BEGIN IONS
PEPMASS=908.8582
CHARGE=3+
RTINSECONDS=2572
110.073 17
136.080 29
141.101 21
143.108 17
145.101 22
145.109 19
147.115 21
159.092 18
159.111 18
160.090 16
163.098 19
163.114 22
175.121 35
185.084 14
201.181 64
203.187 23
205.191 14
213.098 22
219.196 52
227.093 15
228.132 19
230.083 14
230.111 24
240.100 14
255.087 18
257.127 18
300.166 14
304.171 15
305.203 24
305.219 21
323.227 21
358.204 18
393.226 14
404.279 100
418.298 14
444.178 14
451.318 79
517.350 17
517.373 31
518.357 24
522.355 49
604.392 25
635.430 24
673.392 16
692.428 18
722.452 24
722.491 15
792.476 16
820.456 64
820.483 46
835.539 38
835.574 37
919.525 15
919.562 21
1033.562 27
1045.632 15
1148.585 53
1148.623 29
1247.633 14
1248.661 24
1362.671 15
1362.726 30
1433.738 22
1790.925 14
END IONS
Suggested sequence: [iTRAQ8plex]-VLSSEVNDVDATQQVLSLAK[iTRAQ8plex]
Assignment confidence: almost certain, 99%
Mods: an iTRAQ 8-plex tag on the N-terminus and an iTRAQ 8-plex tag on K20
Calculated monoisotopic mass: 2723.5166 Da
Error: +13.2 ppm
Explained intensity: 30%
Observed mass: 2723.553 Da
Stretches of unproven order: S4-E5, N7-D8, V9-D10, T12-Q14, V15-S17
Marked peaks:
- b1, 404.279
- y1, 451.318
- b2, 517.373
- y2, 522.355
- b3, 604.392
- y3, 635.430
- y10-NH3²⁺, 673.392
- a5, 792.476
- b5, 820.483
- b6, 919.525
- b8, 1148.623
- b10, 1362.726
- b11, 1433.738
- b14, 1790.925

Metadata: The sample derives from Arachis hypogaea. The sample: run type: fraction series; material: shell; extract: high-pH reversed-phase peptide fraction; itraq channels: mixed treatment conditions. The proteins had been digested by trypsin. Measured on TripleTOF 5600.